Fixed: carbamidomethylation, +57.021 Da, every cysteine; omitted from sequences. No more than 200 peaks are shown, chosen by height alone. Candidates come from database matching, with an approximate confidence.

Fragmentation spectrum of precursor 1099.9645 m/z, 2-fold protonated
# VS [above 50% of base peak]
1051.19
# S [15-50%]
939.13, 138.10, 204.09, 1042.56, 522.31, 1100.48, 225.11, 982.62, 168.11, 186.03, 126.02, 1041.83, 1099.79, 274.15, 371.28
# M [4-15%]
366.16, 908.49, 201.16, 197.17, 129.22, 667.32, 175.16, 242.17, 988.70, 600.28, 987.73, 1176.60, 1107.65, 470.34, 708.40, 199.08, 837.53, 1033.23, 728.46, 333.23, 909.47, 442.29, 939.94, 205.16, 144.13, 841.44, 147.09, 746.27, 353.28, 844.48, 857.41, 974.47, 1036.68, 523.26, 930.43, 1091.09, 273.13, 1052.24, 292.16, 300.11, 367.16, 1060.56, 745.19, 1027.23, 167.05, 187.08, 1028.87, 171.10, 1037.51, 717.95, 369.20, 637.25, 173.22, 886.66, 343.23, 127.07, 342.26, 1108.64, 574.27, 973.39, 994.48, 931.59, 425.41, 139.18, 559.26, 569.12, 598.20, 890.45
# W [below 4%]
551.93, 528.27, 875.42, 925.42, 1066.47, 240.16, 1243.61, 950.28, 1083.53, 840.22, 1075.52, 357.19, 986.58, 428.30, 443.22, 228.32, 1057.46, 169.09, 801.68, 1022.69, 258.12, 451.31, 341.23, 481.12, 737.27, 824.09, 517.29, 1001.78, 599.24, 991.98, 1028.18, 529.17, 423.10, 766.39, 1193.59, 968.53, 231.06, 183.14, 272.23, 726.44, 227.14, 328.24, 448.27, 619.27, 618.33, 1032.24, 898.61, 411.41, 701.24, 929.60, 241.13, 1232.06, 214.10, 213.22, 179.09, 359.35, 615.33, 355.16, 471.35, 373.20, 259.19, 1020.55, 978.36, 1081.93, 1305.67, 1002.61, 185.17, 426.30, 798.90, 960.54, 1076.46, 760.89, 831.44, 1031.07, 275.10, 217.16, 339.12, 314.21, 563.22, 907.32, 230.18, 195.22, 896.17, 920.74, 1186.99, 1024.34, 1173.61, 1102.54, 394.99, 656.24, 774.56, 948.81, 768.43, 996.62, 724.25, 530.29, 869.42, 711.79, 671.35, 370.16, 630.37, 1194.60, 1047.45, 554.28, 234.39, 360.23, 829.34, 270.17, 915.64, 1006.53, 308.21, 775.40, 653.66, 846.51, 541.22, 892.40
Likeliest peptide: HSPTEDEES(ph)AKAEADAYIR
Posterior probability: 0.99
PTMs: phosphorylation on S9
Monoisotopic mass: 2197.9165 Da
Intensity explained: 26%
Order not shown by the fragments: H1-S2, P3-D6, A10-K11, A14-D15, Y17-I18
Fragment assignments: [(1051.19, "prec-H3PO4²⁺"), (939.13, "y17-H3PO4²⁺"), (522.31, "y4"), (225.11, "b2"), (982.62, "y18-H3PO4²⁺"), (908.49, "y8"), (197.17, "a2"), (667.32, "b6"), (175.16, "y1"), (1176.60, "y11-H3PO4"), (1107.65, "y10"), (708.40, "y6"), (837.53, "y7"), (909.47, "y8+i"), (523.26, "y4+i"), (1108.64, "y10+i"), (994.48, "b9-H3PO4"), (925.42, "b8"), (451.31, "y3"), (1193.59, "b11-H3PO4"), (1305.67, "y12-H3PO4"), (1194.60, "b11-H3PO4+i")]

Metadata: The sample was sourced from Homo sapiens. Experimental condition: material: fresh frozen brain tissue; clinical group: normal brain. Mass spectrometer: Orbitrap Fusion Lumos. Fragments were measured at unit resolution, so match them within 0.5 m/z.